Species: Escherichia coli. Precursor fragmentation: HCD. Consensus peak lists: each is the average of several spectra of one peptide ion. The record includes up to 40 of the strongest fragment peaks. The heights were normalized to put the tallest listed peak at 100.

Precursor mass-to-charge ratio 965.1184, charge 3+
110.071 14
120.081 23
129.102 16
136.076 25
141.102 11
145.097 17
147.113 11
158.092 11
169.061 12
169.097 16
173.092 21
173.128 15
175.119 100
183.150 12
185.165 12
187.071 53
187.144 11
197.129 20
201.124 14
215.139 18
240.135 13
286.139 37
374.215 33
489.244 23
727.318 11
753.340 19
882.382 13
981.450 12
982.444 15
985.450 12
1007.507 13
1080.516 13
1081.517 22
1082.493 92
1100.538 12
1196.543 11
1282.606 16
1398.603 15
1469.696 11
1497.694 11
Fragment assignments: y1 +R 175.119, y6 753.340, y7 +E 882.382, y8 +V 981.450, y9 +V 1080.516, b2 +EG 187.071, b3 +V 286.139, y1-NH3 158.092, b2-H2O 169.061, b11-H2O 1082.493, TV-CO internal 173.128, IT-CO internal 187.144, IT-H2O internal 197.129, TV internal 201.124, IT internal 215.139, imm. F 120.081, y8 13C 982.444
Best hit: EGVITVEDGT[+42.0106]GLQDELDVVEGMQFDR - 90%
Formula: C122H193N31O48S | Theoretical neutral mass: 2892.3335 Da | Matched intensity: 57% | Bond coverage: 7 of 25 | Protein match: Chaperonin GroEL (groEL, P0A6F5) | Position in protein: 172-197